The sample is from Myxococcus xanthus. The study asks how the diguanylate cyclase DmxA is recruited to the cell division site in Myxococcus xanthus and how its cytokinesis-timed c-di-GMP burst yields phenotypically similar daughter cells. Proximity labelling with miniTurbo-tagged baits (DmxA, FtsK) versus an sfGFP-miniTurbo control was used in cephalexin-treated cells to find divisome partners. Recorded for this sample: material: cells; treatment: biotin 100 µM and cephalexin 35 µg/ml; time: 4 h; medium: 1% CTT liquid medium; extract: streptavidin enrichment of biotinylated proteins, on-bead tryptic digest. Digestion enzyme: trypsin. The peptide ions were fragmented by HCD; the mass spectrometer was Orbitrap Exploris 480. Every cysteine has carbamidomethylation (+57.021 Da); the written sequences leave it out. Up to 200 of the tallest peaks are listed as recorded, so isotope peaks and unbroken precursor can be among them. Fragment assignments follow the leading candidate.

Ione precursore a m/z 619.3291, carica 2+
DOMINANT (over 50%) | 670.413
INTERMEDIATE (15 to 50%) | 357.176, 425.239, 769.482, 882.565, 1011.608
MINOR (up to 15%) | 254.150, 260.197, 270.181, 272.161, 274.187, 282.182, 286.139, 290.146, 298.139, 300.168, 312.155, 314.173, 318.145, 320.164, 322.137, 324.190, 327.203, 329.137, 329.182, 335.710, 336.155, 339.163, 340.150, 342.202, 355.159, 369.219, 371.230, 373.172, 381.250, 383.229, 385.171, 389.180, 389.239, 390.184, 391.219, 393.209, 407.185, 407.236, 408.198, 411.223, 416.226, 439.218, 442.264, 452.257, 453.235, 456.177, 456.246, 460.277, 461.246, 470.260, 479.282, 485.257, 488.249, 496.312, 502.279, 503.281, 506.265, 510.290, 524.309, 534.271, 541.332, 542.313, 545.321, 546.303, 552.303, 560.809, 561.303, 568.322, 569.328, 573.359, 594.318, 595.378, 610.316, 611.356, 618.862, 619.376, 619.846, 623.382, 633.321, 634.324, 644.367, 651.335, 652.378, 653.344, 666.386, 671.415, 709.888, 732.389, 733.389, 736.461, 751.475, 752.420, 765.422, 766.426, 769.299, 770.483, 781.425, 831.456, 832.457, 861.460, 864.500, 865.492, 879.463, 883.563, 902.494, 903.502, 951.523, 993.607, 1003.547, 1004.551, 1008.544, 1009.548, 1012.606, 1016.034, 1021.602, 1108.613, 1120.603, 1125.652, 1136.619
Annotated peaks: 732.389 (y6); 633.321 (y5); 831.456 (y7); 502.279 (y4); 902.494 (y8); 389.180 (b4-H2O); 318.145 (b3-H2O); 733.389 (y6 M+1); 1003.547 (y9); 832.457 (y7 M+1); 336.155 (b3); 903.502 (y8 M+1); 634.324 (y5 M+1); 1004.551 (y9 M+1); 506.265 (b5); 503.281 (y4 M+1); 488.249 (b5-H2O); 485.257 (y4-NH3); 610.316 (precursor-H2O^2); 390.184 (b4-H2O M+1); 274.187 (y2)
Matches: {"SFTAVVMPMRV": "90%"}
Modifications: none
Chemical formula: C55H92N14O14S2
Mass error: +6.3 ppm
Explained intensity: 14%
Measured neutral mass: 1236.644 Da
Looks chimeric with: LNELVPLAELK, 2+, precursor 619.87. Ions: 260.197 (y2); 357.176 (b3); 389.239 (y3); 460.277 (y4); 470.260 (b4); 569.328 (b5); 573.359 (y5); 666.386 (b6); 670.413 (y6); 769.482 (y7); 882.565 (y8); 1011.608 (y9); 1125.652 (y10)